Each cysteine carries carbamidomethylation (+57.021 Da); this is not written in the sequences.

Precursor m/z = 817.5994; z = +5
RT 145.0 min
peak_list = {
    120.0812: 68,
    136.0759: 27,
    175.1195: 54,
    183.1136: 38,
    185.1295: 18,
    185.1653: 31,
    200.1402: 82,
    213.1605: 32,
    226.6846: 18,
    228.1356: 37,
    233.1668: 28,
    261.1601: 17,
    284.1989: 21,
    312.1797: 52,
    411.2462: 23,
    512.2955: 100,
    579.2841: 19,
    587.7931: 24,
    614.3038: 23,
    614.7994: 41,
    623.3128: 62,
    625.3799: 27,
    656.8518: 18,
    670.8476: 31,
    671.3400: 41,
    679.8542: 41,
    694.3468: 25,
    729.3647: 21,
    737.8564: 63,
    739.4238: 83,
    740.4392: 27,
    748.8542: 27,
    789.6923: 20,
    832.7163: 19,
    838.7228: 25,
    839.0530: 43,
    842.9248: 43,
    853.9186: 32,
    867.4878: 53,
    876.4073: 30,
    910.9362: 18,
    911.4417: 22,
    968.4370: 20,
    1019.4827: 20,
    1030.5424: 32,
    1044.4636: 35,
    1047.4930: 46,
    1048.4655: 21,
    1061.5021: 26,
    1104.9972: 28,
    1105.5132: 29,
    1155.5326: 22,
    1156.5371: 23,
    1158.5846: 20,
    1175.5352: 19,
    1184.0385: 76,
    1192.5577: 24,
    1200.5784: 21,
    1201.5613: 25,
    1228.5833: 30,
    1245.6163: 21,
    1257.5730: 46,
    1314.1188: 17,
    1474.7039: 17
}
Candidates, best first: {"QVFAENKDEIALVLFGTDGTDNPLSGGDQYQNITVHR and a sodium ion in place of a proton (+21.982 Da), position not fixed by the fragments": "90%"}
Observed mass: 4082.961 Da
Annotated peaks: 120.0812 [immonium F] | 136.0759 [immonium Y] | 175.1195 [y1] | 185.1295 [internal IA] | 185.1653 [internal LV-28] | 200.1402 [a2] | 213.1605 [internal LV] | 228.1356 [b2] | 233.1668 [internal LF-28] | 261.1601 [internal LF] | 284.1989 [internal ALV] | 312.1797 [y2] | 411.2462 [y3] | 512.2955 [y4] | 579.2841 [b10-17^2] | 587.7931 [b10^2] | 614.3038 [b11-18^2] | 614.7994 [b11-17^2] | 623.3128 [b11^2] | 625.3799 [y5] | 670.8476 [b12-18^2] | 671.3400 [b12-17^2] | 679.8542 [b12^2] | 694.3468 [y12^2] | 737.8564 [y13^2] | 739.4238 [y6] | 789.6923 [y22^3] | 838.7228 [y23^3] | 839.0530 [y23^3 13C] | 842.9248 [y15^2] | 867.4878 [y7] | 876.4073 [y24^3] | 968.4370 [y17^2] | 1030.5424 [y8] | 1044.4636 [b9-17] | 1047.4930 [y19^2] | 1061.5021 [b9] | 1104.9972 [y20^2] | 1155.5326 [y21^2] | 1175.5352 [y22-17^2] | 1184.0385 [y22^2] | 1200.5784 [b22^2] | 1228.5833 [b11-17] | 1245.6163 [b11] | 1257.5730 [y23^2] | 1314.1188 [y24^2] | 1474.7039 [y13]

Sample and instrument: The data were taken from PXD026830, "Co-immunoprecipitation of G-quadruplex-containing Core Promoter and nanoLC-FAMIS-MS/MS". The sample was taken from Homo sapiens. Recorded for this sample: strain: HEK293T; material: nuclear extract; extract: pull-down with biotinylated G4-containing core promoter DNA; treatment: vehicle (DMSO). The proteins had been digested by trypsin. Instrument: Orbitrap Exploris 480 (fragmentation by HCD).